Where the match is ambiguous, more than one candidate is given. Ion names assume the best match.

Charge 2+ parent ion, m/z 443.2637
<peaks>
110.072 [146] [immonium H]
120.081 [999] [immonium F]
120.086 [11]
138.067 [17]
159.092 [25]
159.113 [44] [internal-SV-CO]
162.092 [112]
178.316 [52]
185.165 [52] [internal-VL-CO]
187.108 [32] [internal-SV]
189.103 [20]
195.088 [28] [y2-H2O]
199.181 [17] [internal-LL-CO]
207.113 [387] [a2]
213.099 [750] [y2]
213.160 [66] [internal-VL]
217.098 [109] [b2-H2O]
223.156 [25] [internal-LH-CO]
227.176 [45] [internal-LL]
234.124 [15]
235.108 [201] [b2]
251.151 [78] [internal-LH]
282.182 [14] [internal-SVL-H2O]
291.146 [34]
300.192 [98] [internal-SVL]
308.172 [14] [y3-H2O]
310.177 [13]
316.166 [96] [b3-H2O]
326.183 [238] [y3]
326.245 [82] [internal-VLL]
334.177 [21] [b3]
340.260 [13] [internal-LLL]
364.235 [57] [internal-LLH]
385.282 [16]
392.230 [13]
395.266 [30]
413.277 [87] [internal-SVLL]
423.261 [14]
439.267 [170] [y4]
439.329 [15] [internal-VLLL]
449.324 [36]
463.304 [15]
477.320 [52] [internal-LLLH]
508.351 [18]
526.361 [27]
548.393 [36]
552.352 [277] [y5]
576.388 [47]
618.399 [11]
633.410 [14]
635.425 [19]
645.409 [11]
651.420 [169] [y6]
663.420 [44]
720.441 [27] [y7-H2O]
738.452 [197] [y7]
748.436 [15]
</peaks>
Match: FSVLLLHG
Posterior probability: 99%
Molecular formula: C43H68N10O10; Calculated mass: 884.5120 Da; Precursor mass error: +1.0 ppm; Bonds covered: 6 of 7; Precursor neutral mass: 884.513 Da; Peptide ends: one end was not made by the enzyme; Order taken from the database: H7-G8

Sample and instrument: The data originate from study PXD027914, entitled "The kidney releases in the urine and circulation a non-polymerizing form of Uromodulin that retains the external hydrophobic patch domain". Organism(s): Homo sapiens. Experimental condition: method: Orbitrap Fusion Lumos, trypsin digest, EThcD. For digestion, trypsin was used. The fragments were produced by HCD.